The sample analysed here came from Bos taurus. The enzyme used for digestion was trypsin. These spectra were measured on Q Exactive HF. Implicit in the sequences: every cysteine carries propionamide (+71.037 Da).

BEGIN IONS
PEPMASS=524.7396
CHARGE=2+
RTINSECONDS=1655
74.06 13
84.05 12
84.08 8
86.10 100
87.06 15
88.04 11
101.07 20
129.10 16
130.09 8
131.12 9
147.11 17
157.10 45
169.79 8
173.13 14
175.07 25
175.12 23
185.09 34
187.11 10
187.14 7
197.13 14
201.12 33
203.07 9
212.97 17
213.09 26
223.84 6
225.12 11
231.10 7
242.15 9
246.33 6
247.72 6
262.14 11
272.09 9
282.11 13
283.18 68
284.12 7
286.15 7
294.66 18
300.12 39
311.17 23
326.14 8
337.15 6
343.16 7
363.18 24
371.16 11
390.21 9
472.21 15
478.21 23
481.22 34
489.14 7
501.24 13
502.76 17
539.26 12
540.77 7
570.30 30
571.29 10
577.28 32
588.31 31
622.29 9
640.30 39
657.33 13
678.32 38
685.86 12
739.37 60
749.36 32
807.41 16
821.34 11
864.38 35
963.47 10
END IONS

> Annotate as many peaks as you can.
175.12 y1 +R, 363.18 y3 +MG, 478.21 y4 +D, 577.28 y5 +V, 678.32 y6 +T, 749.36 y7 +A, 864.38 y8 +D, 481.22 y9++ +P, 185.09 b2 +SP, 300.12 b3 +D, 371.16 b4 +A, 472.21 b5 +T, 282.11 b3-H2O, 157.10 a2, 343.16 a4, 284.12 internal PDA, 74.06 imm. T, 88.04 imm. D

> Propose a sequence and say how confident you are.
SPDATVDMGR
Chance of being right: 0.99

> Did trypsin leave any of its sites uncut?
No site was missed.

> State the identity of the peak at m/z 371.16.
That peak, m/z 371.16, is b4: the first 4 residues (SPDA), charge 1+.

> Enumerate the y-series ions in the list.
y1, y3, y4, y5, y6, y7, y8 and y9.